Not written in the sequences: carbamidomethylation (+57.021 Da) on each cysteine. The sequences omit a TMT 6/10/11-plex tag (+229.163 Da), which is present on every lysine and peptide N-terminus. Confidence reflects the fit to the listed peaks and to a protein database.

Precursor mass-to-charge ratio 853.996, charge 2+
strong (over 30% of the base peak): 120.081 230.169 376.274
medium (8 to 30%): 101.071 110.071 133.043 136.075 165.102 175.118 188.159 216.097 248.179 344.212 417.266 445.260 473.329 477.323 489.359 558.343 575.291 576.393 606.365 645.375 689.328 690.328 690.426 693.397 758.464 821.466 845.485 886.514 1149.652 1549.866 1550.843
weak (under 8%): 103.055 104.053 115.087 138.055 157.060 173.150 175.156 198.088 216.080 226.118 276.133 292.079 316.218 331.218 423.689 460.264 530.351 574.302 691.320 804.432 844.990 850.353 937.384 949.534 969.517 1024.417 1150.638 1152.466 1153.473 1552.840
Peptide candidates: {"NTLSLQMNSLK": "almost certain"}
PTMs: only the fixed ones
Elemental formula: C68[13C]8H133N17[15N]2O22S
Calculated monoisotopic mass: 1705.9802 Da
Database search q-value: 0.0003
Protein's organism: Felis catus
Observed mass: 1705.977 Da
Identified fragments: y1 (376.274) | y2 (489.359) | y3 (576.393) | y4 (690.426) | y5 (821.466) | y6 (949.534) | y8 (1149.652) | b1 (344.212) | b2 (445.260) | b3 (558.343) | b4 (645.375) | b5 (758.464) | b6 (886.514) | a1 (316.218) | a2 (417.266) | a3 (530.351) | p-H2O++ (844.990) | p-NH3++ (845.485) | immonium Q (101.071) | immonium M (104.053) | cleaved tag (230.169)

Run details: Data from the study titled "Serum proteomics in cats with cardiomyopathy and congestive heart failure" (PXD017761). This one is from Felis catus. Conditions of this sample: material: serum. The protease used was trypsin. Recorded on Q Exactive.